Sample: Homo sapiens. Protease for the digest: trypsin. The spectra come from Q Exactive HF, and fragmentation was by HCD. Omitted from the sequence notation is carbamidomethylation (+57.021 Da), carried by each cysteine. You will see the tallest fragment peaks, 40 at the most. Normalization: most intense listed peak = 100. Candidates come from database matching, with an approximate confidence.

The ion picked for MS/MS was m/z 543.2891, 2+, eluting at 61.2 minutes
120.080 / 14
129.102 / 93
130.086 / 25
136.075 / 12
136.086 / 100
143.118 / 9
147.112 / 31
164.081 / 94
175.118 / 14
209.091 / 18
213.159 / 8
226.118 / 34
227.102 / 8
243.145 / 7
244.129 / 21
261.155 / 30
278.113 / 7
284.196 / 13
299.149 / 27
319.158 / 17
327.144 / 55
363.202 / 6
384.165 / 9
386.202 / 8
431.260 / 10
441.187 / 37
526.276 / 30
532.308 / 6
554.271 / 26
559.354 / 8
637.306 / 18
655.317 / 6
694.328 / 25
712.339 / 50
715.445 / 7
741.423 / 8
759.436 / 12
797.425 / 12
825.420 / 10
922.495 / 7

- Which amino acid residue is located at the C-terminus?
  Lysine (K).

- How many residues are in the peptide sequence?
  Residues: 10.

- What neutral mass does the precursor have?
  Mass (neutral) 1084.564 Da, computed as (m/z − 1.00728) × 2.

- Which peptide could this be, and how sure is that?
  (+26)-HYGGLTGLNK [highly likely]

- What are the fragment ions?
  147.112: y1 | 261.155: y2 | 431.260: y4 | 532.308: y5 | 759.436: y8 | 922.495: y9 | 164.081: b1 | 327.144: b2 | 384.165: b3 | 441.187: b4 | 554.271: b5 | 655.317: b6 | 712.339: b7 | 825.420: b8 | 129.102: y1-H2O | 130.086: y1-NH3 | 243.145: y2-H2O | 244.129: y2-NH3 | 741.423: y8-H2O | 637.306: b6-H2O | 319.158: b6-H2O 2+ | 694.328: b7-H2O | 136.086: a1 | 299.149: a2 | 526.276: a5 | 797.425: a8 | 278.113: internal YGG | 386.202: internal TGLN | 136.075: imm. Y

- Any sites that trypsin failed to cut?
  Count: 0.

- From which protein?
  Phosphoglycerate mutase 2 (PGAM2, P15259), residues 91 to 100; it is shared, with other genes numbering 2.

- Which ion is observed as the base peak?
  The peak at m/z 136.086 is assigned to a1, which represents the first residue (H), charge 1+, minus CO.